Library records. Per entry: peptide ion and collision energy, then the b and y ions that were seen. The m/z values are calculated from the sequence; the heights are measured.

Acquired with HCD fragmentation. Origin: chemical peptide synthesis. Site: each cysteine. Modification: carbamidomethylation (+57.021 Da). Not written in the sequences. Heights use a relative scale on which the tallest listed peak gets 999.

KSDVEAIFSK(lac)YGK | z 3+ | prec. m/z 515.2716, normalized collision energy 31
147.113 158 y1+
166.084 12 b3++
204.134 242 y2+
216.134 17 b2+
280.140 49 b5++
284.160 39 y4++
315.658 24 b6++
331.161 50 b3+
367.198 451 y3+
372.200 8 b7++
401.211 168 y6++
430.230 113 b4+
457.753 24 y7++
559.272 277 b5+
567.314 300 y4+
630.309 999 b6+
654.346 835 y5+
699.351 12 b12++
708.356 13 y12++
743.393 468 b7+
801.414 884 y6+
890.462 39 b8+
914.498 66 y7+
985.535 5 y8+
1177.610 2 b10+

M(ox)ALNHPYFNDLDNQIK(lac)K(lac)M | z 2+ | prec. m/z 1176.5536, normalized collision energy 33
332.164 175 b3+
350.174 999 y2+
446.207 118 b4+
550.291 641 y3+
583.266 152 b5+
610.264 257 b10++
724.319 250 b12++
845.370 237 b14++
990.450 182 b8+
1104.493 215 b9+
1219.520 297 b10+
1332.604 126 b11+
1447.631 170 b12+
1689.733 157 b14+

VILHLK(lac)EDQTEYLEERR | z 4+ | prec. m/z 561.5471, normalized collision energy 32
166.114 196 y2++
175.119 190 y1+
213.160 271 b2+
230.635 110 y3++
295.156 18 y4++
326.244 2 b3+
331.220 50 y2+
332.170 5 y7+++
351.698 25 y5++
388.755 22 b6++
433.230 138 y6++
453.276 4 b7++
460.263 50 y3+
463.303 124 b4+
497.751 173 y7++
510.790 7 b8++
548.275 266 y8++
552.294 80 b13+++
576.387 58 b5+
589.305 46 y4+
594.295 25 y13+++
612.304 296 y9++
638.323 43 b15+++
639.982 910 y14+++
669.818 249 y10++
677.676 733 y15+++
715.371 471 y16+++
734.339 225 y11++
776.503 54 b6+
834.397 379 y12++
865.453 7 y6+
890.939 999 y13++
892.459 142 b14++
905.545 14 b7+
959.469 206 y14++
994.495 9 y7+
1020.572 47 b8+
1072.553 7 y16++
1095.543 5 y8+

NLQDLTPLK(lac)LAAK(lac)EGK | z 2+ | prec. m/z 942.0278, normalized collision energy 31
147.113 572 y1+
204.134 93 y2+
228.134 999 b2+
356.193 559 b3+
471.220 500 b4+
533.293 206 y4+
584.304 432 b5+
599.856 84 y10++
604.330 162 y5+
640.366 4 b11++
650.380 20 y11++
675.367 170 y6+
685.352 60 b6+
788.451 202 y7+
840.464 6 b14++
988.567 66 y8+
1101.651 19 y9+
1198.704 571 y10+
1279.726 5 b11+
1412.836 58 y12+

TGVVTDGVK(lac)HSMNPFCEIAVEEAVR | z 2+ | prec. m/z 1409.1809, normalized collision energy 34
159.076 214 b2+
175.119 800 y1+
258.145 999 b3+
345.224 438 y3+
357.213 458 b4+
474.267 512 y4+
603.310 525 y5+
630.309 345 b7+
702.378 475 y6+
729.378 274 b8+
773.415 720 y7+
886.499 270 y8+
1066.553 421 b10+
1153.585 254 b11+

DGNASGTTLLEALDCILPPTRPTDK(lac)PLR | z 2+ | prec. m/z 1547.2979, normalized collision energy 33
175.119 140 y1+
287.099 25 b3+
358.136 22 b4+
385.256 82 y3+
585.372 999 y4+
700.399 20 y5+
898.499 64 y7+
1349.754 35 y11+

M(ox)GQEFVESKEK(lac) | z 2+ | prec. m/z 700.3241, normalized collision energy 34
333.123 76 b3+
462.165 46 b4+
476.271 78 y3+
563.304 111 y4+
692.346 168 y5+
791.415 99 y6+
938.483 153 y7+
1052.472 999 b9+
1067.526 69 y8+

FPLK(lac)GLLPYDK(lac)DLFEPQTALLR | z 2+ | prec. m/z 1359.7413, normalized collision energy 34
175.119 184 y1+
245.128 251 b2+
358.213 224 b3+
558.329 210 b4+
615.350 180 b5+
728.434 280 b6+
798.483 999 y7+
841.518 94 b7+
927.526 113 y8+
1074.594 225 y9+
1187.678 353 y10+
1302.705 133 y11+
1502.821 263 y12+
1877.964 989 y15+

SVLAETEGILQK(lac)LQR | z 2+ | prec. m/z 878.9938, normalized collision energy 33
175.119 261 y1+
187.108 443 b2+
300.192 384 b3+
303.178 183 y2+
371.229 145 b4+
416.262 166 y3+
500.271 46 b5+
616.378 260 y4+
730.362 15 b7+
744.436 381 y5+
787.383 39 b8+
857.520 804 y6+
970.604 194 y7+
1013.551 11 b10+
1027.626 999 y8+
1156.668 498 y9+
1257.716 787 y10+
1386.759 444 y11+
1457.796 382 y12+
1570.880 89 y13+

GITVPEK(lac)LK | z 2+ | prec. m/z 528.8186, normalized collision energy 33
147.113 20 y1+
171.113 140 b2+
260.197 11 y2+
272.160 194 b3+
343.708 174 y5++
371.229 5 b4+
393.242 6 y6++
399.224 23 b7++
460.313 97 y3+
589.356 42 y4+
686.408 999 y5+
785.477 109 y6+
886.524 185 y7+

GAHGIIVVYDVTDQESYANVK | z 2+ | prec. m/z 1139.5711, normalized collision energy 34
147.113 125 y1+
266.125 352 b3+
323.146 999 b4+
360.224 132 y3+
431.261 248 y4+
436.230 958 b5+
549.314 639 b6+
594.325 121 y5+
648.383 468 b7+
681.357 237 y6+
747.451 149 b8+
938.458 107 y8+
1025.542 89 b10+
1075.542 111 y19++
1154.532 144 y10+
1368.628 145 y12+
1531.691 229 y13+
1630.760 181 y14+
1729.828 203 y15+

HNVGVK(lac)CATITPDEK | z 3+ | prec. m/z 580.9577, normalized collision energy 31
147.113 245 y1+
176.092 21 b3++
252.109 325 b2+
276.155 309 y2+
295.145 53 y5++
351.178 141 b3+
354.195 300 b6++
408.199 124 b4+
488.235 999 y4+
507.267 519 b5+
517.745 224 y9++
576.795 201 b10++
589.283 378 y5+
617.803 378 y10++
702.367 288 y6+
707.383 371 b6+
745.382 8 y13++
803.415 402 y7+
874.452 149 y8+
1152.583 7 b10+

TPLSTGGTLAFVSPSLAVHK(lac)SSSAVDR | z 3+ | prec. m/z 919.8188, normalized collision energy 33
175.119 715 y1+
199.108 525 b2+
312.192 385 b3+
399.224 204 b4+
529.765 252 y9++
715.362 148 b8+
721.348 501 y7+
763.402 680 y14++
806.918 508 y15++
856.452 351 y16++
899.483 200 b10+
921.464 615 y8+
929.987 230 y17++
965.505 292 y18++
1022.047 195 y19++
1058.522 870 y9+
1072.571 213 y20++
1129.592 178 y22++
1157.591 999 y10+
1223.632 159 y24++
1228.628 368 y11+
1525.797 809 y14+
1612.829 795 y15+
1711.897 275 y16+
1858.966 189 y17+